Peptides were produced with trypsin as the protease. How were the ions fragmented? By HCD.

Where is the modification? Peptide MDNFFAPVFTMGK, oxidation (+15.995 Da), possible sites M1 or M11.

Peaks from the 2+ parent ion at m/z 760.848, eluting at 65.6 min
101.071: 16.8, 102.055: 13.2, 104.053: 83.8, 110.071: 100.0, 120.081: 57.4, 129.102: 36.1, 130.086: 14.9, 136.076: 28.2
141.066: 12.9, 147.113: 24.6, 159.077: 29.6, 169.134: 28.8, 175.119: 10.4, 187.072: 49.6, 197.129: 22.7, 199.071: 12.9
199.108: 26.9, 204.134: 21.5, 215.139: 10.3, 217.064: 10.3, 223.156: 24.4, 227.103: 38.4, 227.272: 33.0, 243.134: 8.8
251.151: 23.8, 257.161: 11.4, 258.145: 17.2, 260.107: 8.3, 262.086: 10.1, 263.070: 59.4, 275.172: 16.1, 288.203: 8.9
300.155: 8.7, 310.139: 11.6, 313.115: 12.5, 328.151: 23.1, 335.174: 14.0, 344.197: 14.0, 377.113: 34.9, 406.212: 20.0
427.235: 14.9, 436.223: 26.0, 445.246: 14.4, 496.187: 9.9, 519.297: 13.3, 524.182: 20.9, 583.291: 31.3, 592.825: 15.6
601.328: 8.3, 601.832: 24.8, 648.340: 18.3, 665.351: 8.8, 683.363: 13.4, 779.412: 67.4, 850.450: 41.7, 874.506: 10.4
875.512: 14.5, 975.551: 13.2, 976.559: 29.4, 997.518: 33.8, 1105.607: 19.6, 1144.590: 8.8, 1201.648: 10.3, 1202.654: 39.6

ion(s): b2 at 263.070, y7 at 779.412 and y8 at 850.450 | fits: M1 | does not fit: M11. The modification is placed on M1, which gives M[Oxidation]DNFFAPVFTMGK.

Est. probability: 0.99
Fragment assignments: y1 = 147.113, y2 = 204.134, y3 = 335.174, y4 = 436.223, y5 = 583.291, y7 = 779.412, y8 = 850.450, y9 = 997.518, y10 = 1144.590, b2 = 263.070, b3 = 377.113, b4 = 524.182, y1-H2O = 129.102, y1-NH3 = 130.086, b2-CH4SO = 199.071, b3-CH4SO = 313.115, a4 = 496.187, int PVF = 344.197, int PVFT = 445.246, imm M = 104.053, imm F = 120.081